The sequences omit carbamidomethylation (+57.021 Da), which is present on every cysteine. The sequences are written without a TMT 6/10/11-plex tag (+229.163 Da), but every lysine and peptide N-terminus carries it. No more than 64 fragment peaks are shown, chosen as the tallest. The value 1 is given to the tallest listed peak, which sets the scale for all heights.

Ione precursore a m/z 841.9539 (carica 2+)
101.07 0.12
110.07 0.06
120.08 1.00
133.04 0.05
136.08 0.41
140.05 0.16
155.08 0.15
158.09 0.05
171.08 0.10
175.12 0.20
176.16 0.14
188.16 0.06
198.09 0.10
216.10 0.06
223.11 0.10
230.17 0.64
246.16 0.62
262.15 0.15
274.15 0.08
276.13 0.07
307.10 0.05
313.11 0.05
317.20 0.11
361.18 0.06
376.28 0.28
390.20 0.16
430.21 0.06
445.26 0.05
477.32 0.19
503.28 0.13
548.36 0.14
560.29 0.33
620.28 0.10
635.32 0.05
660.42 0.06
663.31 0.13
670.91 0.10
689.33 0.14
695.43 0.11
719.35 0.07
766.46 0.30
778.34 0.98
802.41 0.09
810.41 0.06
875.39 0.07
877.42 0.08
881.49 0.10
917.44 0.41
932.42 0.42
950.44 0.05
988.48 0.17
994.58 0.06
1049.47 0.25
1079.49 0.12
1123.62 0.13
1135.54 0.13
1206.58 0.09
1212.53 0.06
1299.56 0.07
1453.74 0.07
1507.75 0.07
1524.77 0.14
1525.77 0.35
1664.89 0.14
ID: SQDELDAFATK (0.99)
Theoretical neutral mass: 1681.8929 Da
Error: +0.2 ppm
Bond coverage: 10 of 10
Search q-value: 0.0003
Residues whose order the peaks leave open: none
Assignments: 376.28 is y1 +K, 477.32 is y2 +T, 548.36 is y3 +A, 695.43 is y4 +F, 766.46 is y5 +A, 881.49 is y6 +D, 994.58 is y7 +L, 1123.62 is y8 +E, 317.20 is b1 +S, 445.26 is b2 +Q, 560.29 is b3 +D, 689.33 is b4 +E, 802.41 is b5 +L, 917.44 is b6 +D, 988.48 is b7 +A, 1135.54 is b8 +F, 1206.58 is b9 +A, 101.07 is imm(Q), 120.08 is imm(F), 230.17 is whole tag

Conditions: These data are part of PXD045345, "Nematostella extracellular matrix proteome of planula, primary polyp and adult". Species: Nematostella vectensis. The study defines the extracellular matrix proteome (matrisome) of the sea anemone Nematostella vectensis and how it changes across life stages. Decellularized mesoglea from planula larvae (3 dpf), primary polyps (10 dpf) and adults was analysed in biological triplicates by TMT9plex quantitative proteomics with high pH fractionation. The sample: material: decellularized mesoglea (extracellular matrix). Digested with trypsin. MS used: Q Exactive.